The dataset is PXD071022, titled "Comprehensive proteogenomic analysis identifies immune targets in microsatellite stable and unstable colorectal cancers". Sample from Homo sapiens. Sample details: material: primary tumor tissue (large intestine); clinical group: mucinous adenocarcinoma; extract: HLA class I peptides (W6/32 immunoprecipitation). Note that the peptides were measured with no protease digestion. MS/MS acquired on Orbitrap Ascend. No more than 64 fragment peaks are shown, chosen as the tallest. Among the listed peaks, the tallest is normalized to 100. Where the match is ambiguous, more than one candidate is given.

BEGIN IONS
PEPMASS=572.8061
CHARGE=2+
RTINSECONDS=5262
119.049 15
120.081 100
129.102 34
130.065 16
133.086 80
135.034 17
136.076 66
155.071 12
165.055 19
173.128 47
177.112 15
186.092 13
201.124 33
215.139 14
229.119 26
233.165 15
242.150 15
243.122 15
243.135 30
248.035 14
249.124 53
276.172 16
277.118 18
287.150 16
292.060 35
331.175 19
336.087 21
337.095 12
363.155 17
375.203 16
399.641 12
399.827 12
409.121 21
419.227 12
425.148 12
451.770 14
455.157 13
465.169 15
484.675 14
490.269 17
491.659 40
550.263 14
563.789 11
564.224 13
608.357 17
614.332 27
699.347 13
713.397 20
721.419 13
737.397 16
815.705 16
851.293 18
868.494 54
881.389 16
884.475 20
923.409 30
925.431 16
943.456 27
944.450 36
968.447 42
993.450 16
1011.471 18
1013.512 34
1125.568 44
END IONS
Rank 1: FEFKFGKEL (confidence 95%)
Calculated mass: 1143.5964 Da; Share of listed intensity explained: 24%; Bonds covered: 5 of 8; Source protein: E3 ubiquitin-protein ligase HECTD3 (HECTD3, Q5T447); Residues the ladder does not order: F1-E2, K4-F5, G6-K7
Peak labels: [(120.081, "imm. F"), (243.135, "y2-H2O"), (249.124, "a2"), (277.118, "b2"), (490.269, "y8-H2O++"), (563.789, "prec-H2O++"), (699.347, "b5"), (721.419, "y6"), (868.494, "y7"), (884.475, "b7"), (1013.512, "b8")]